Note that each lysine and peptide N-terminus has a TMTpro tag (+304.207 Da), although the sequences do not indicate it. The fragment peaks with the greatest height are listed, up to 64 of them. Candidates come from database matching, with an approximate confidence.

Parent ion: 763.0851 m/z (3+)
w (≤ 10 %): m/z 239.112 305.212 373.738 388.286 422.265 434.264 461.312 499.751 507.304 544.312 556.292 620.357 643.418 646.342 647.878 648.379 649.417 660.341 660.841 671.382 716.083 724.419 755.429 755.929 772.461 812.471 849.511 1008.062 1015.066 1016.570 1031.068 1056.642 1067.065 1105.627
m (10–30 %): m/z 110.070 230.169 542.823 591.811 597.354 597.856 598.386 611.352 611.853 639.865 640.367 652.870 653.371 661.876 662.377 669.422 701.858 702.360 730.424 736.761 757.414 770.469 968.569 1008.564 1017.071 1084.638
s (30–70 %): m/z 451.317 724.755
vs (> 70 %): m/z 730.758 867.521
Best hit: RLS[Phospho]EQLAHTPTAFK
Probability correct: 95%
PTMs: phosphorylation on S3 | Mass error: -2.1 ppm | Backbone bonds with an ion: 10 of 13 | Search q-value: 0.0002 | Observed mass: 2286.233 Da
Explained peaks: 110.070 imm. H; 239.112 internal HT; 305.212 tag ion; 434.264 y5++; 451.317 y1+; 461.312 b1+; 499.751 b5++; 507.304 b6-H3PO4++; 542.823 b7-H3PO4++; 544.312 y7-H2O++; 556.292 b6++; 591.811 b7++; 598.386 y2+; 611.352 b8-H3PO4++; 611.853 b8-H3PO4++ isotope; 643.418 b3-H3PO4+; 660.341 b8++; 660.841 b8++ isotope; 661.876 b9-H3PO4++; 662.377 b9-H3PO4++ isotope; 669.422 y3+; 701.858 b9-H2O++; 702.360 b9-H2O++ isotope; 730.424 p-H3PO4+++; 757.414 p-NH3+++; 770.469 y4+; 772.461 b4-H3PO4+; 849.511 y5-H2O+; 867.521 y5+; 968.569 y6+; 1084.638 b7-H3PO4+; 1105.627 y7+

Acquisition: Sample conditions: fraction: 5. Digestion: trypsin. Fragmentation mode: HCD.